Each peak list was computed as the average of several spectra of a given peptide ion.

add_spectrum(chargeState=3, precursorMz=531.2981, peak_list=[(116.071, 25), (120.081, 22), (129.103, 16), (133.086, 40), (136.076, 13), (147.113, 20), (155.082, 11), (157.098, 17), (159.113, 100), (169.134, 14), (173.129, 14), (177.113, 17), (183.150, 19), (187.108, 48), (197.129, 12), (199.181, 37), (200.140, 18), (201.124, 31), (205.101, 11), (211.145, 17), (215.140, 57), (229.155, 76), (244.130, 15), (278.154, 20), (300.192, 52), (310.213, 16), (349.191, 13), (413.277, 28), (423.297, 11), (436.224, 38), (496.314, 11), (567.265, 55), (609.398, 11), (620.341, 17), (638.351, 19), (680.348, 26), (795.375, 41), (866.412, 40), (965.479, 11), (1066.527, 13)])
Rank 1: SVLIITVADIMSAMK (confidence 99%)
Modifications: none
Chemical formula: C70H126N16O21S2
Matched intensity: 60%
Backbone bonds with an ion: 13 of 14
Explained peaks:
- y1-18, 129.103
- y1, 147.113
- a2, 159.113
- int. TV-28, 173.129
- b2, 187.108
- int. IT-18, 197.129
- int. TV, 201.124
- int. IT, 215.140
- y2, 278.154
- b3, 300.192
- y3, 349.191
- b4, 413.277
- y4, 436.224
- y5, 567.265
- b6-18, 609.398
- y6, 680.348
- y7, 795.375
- y8, 866.412
- y9, 965.479
- y10, 1066.527

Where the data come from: Organism: Escherichia coli. Precursor fragmentation: HCD.